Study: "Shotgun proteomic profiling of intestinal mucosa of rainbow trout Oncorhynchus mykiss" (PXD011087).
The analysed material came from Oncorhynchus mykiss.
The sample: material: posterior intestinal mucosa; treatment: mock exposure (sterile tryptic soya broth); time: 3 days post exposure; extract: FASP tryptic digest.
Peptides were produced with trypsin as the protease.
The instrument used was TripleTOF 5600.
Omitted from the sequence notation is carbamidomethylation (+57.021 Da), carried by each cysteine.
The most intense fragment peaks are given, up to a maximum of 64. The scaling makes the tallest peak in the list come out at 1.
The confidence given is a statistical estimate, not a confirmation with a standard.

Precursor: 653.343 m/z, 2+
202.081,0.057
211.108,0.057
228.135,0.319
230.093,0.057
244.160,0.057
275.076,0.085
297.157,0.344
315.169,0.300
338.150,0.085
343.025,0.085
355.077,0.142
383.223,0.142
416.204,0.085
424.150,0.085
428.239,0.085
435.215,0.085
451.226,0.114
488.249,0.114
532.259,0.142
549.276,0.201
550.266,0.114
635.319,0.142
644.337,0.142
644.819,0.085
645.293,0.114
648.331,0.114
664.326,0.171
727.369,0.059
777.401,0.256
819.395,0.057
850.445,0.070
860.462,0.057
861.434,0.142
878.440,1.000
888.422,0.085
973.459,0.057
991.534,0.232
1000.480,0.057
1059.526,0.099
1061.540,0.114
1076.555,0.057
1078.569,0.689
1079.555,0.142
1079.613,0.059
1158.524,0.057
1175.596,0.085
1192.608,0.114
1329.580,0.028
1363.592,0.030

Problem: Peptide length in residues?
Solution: Residue count: 11.

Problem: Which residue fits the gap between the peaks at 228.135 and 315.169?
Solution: Measured gap 87.034 versus residue mass 87.032: a match to serine (S).

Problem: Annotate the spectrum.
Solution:
- y4, 549.276
- y5 +D, 664.326
- y6 +L, 777.401
- y7 +T, 878.440
- y8 +I, 991.534
- y9 +S, 1078.569
- y10 +N, 1192.608
- b2 +IN, 228.135
- b3 +S, 315.169
- y4-NH3, 532.259
- y7-NH3, 861.434
- y9-NH3, 1061.540
- y10-NH3, 1175.596
- b2-NH3, 211.108
- b3-H2O, 297.157
- parent-H2O(2+), 644.337

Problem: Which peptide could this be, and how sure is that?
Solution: INSITLDNCKK
Posterior probability: 99%